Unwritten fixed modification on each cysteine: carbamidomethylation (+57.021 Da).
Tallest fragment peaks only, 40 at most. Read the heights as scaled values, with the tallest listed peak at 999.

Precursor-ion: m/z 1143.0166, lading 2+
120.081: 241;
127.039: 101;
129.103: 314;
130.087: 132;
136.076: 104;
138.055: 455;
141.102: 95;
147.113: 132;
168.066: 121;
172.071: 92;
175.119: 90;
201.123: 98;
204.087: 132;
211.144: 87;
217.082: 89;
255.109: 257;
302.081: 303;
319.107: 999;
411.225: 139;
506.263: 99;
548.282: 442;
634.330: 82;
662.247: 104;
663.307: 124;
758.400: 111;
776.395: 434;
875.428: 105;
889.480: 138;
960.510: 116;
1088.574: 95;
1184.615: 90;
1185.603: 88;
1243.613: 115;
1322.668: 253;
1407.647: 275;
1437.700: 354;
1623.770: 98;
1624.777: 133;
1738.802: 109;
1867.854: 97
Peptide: NGM[Oxidation]VEDWDSFQAILDHTYK - 99%
Mods: oxidation on M3
Formula: C101H145N25O34S
Precursor mass error: +3.5 ppm
Bond coverage: 15 of 18
Organism: Homo sapiens
Ion assignments: 319.107 b3; 548.282 y4; 776.395 y6; 1437.700 y12; 129.103 y1-H2O; 302.081 b3-NH3; 255.109 b3-CH4SO; 1322.668 y11; 120.081 immonium F; 411.225 y3; 889.480 y7; 1624.777 y13 isotope; 130.087 y1-NH3; 147.113 y1; 663.307 y5; 960.510 y8; 1738.802 y14; 662.247 b6; 136.076 immonium Y; 1623.770 y13; 1867.854 y15; 1088.574 y9; 172.071 b2

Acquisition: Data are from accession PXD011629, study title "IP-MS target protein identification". Proteins were digested with trypsin. Ions fragmented via HCD.